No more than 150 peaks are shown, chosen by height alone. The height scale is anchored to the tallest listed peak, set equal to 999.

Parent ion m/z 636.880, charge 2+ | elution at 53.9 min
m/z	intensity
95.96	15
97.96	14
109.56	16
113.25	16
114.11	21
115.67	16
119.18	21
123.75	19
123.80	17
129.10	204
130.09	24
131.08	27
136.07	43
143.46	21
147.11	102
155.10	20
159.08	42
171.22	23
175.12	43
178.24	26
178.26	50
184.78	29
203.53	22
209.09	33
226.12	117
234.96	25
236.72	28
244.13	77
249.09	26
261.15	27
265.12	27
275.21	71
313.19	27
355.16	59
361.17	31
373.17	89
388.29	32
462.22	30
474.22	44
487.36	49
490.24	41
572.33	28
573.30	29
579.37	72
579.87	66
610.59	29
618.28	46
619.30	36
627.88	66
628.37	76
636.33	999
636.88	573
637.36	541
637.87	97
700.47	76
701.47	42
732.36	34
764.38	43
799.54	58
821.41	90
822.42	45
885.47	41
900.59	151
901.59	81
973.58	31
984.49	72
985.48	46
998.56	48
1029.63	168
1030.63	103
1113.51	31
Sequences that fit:
1. DKETVNVVLKK (high)
Matched intensity: 45% | Cleavages seen: 9 of 10 | Order taken from the database: N6-V7
Identified fragments: 147.11 y1 +K; 275.21 y2 +K; 388.29 y3 +L; 487.36 y4 +V; 700.47 y6 +NV; 799.54 y7 +V; 900.59 y8 +T; 1029.63 y9 +E; 579.37 y10^2 +K; 244.13 b2 +DK; 373.17 b3 +E; 474.22 b4 +T; 885.47 b8; 998.56 b9 +L; 129.10 y1-18; 130.09 y1-17; 226.12 b2-18; 355.16 b3-18; 627.88 p-18^2; 628.37 p-17^2; 636.88 p^2; 313.19 int(VNV); 579.87 y10^2+i; 901.59 y8+i; 1030.63 y9+i

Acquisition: Sample details: organism: Saccharomyces cerevisiae. The peptides come from proteins digested with trypsin. MS/MS fragmentation: HCD.